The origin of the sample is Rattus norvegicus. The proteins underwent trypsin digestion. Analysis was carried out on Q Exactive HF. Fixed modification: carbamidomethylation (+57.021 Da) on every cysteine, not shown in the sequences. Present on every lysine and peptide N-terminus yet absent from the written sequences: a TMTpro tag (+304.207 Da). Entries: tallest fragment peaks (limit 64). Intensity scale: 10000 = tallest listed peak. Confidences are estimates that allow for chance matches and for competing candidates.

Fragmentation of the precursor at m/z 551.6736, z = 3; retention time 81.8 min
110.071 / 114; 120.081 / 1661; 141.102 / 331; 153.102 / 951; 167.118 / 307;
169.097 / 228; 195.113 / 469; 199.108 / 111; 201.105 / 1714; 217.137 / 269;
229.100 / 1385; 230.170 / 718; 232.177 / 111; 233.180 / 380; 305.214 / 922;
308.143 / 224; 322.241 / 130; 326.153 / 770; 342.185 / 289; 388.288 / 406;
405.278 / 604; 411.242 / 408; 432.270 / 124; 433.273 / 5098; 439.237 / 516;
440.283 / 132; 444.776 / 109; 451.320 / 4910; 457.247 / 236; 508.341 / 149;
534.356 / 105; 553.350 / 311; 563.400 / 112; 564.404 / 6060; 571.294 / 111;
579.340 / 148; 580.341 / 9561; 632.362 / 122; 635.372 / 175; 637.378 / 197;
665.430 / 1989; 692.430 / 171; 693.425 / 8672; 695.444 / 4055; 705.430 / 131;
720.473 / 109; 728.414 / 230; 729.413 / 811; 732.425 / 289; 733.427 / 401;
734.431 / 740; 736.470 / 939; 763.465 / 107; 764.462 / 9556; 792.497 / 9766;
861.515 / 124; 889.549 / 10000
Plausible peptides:
1) QFLAPPMLK (very high, 99%)
Calculated monoisotopic mass: 1651.9981 Da; Precursor mass error: +0.5 ppm; Intensity explained: 90%; Bonds covered: 8 of 8; Observed mass: 1651.999 Da; Order taken from the database: none
Assigned peaks:
110.071 / 114 = unknown; 120.081 / 1661 = immonium F; 141.102 / 331 = AP-CO internal; 153.102 / 951 = unknown; 167.118 / 307 = PP-CO internal;
169.097 / 228 = AP internal; 195.113 / 469 = PP internal; 199.108 / 111 = unknown; 201.105 / 1714 = PM-CO internal; 217.137 / 269 = unknown;
229.100 / 1385 = PM internal; 230.170 / 718 = unknown; 232.177 / 111 = unknown; 233.180 / 380 = unknown; 305.214 / 922 = cleaved tag;
308.143 / 224 = unknown; 322.241 / 130 = unknown; 326.153 / 770 = PPM internal; 342.185 / 289 = PML internal; 388.288 / 406 = unknown;
405.278 / 604 = a1; 411.242 / 408 = unknown; 432.270 / 124 = unknown; 433.273 / 5098 = b1; 439.237 / 516 = PPML internal;
440.283 / 132 = unknown; 444.776 / 109 = unknown; 451.320 / 4910 = y1; 457.247 / 236 = unknown; 508.341 / 149 = unknown;
534.356 / 105 = unknown; 553.350 / 311 = unknown; 563.400 / 112 = unknown; 564.404 / 6060 = y2; 571.294 / 111 = unknown;
579.340 / 148 = unknown; 580.341 / 9561 = b2; 632.362 / 122 = unknown; 635.372 / 175 = unknown; 637.378 / 197 = unknown;
665.430 / 1989 = a3; 692.430 / 171 = unknown; 693.425 / 8672 = b3; 695.444 / 4055 = y3; 705.430 / 131 = unknown;
720.473 / 109 = unknown; 728.414 / 230 = unknown; 729.413 / 811 = unknown; 732.425 / 289 = unknown; 733.427 / 401 = unknown;
734.431 / 740 = unknown; 736.470 / 939 = a4; 763.465 / 107 = unknown; 764.462 / 9556 = b4; 792.497 / 9766 = y4;
861.515 / 124 = b5; 889.549 / 10000 = y5